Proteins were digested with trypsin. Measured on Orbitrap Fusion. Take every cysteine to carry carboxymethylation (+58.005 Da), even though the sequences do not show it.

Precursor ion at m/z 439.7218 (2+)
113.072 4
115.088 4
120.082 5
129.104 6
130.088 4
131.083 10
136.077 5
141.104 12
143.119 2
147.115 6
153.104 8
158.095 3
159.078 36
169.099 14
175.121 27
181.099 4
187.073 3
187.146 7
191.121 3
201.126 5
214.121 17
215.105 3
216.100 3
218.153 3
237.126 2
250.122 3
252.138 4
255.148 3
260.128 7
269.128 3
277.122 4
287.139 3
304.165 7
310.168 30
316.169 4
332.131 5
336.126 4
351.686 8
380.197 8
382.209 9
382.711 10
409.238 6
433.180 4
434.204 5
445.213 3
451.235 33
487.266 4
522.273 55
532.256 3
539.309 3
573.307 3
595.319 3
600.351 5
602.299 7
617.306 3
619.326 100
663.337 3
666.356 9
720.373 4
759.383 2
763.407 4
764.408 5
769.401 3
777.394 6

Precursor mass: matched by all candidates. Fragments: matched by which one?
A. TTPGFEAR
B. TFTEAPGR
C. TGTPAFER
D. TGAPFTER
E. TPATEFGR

Option C, TGTPAFER. Matches among the b and y ions: 3 for A, 2 for B, 10 for C, 5 for D and 2 for E.

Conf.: secure
Peak assignments: 175.121 (y1), 304.165 (y2), 451.235 (y3), 522.273 (y4), 619.326 (y5), 310.168 (y5++), 720.373 (y6), 777.394 (y7), 159.078 (b2), 260.128 (b3), 158.095 (y1-NH3), 287.139 (y2-NH3), 434.204 (y3-NH3), 602.299 (y5-NH3), 351.686 (y6-H2O++), 759.383 (y7-H2O), 380.197 (y7-H2O++), 131.083 (a2), 141.104 (int. PA-CO), 169.099 (int. PA), 277.122 (int. FE), 316.169 (int. PAF), 445.213 (int. PAFE), 120.082 (F immonium)